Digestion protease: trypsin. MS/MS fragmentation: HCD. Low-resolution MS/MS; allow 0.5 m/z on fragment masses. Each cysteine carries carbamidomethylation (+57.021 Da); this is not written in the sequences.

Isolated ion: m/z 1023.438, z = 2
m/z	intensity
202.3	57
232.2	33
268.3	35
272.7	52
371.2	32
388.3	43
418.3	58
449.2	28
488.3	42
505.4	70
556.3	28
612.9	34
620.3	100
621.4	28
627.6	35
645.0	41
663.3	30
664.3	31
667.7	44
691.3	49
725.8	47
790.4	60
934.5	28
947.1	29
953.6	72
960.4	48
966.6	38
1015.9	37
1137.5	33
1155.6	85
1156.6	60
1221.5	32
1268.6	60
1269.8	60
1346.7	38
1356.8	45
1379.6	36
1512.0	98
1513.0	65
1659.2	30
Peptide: NSADFDQLSDYVADSGEGR
Probability correct: 0.99
Formula: C84H124N24O36
Calculated monoisotopic mass: 2044.8610 Da
Intensity explained: 58%
Bond coverage: 13 of 18
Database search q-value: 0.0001
Organism: Deinococcus radiodurans
Stretches of unproven order: A3-D4, D6-Q7, S9-D10, G16-E17, G18-R19
Explained peaks: 620.3 = y6, 1512.0 = y14, 1155.6 = y11, 953.6 = y9, 505.4 = y5, 1513.0 = y14 isotope, 1156.6 = y11 isotope, 790.4 = y8, 1268.6 = y12, 418.3 = y4, 202.3 = b2, 691.3 = y7, 960.4 = b9-H2O, 388.3 = b4, 966.6 = y18++, 232.2 = y2, 371.2 = b4-NH3, 1659.2 = y15, 621.4 = y6 isotope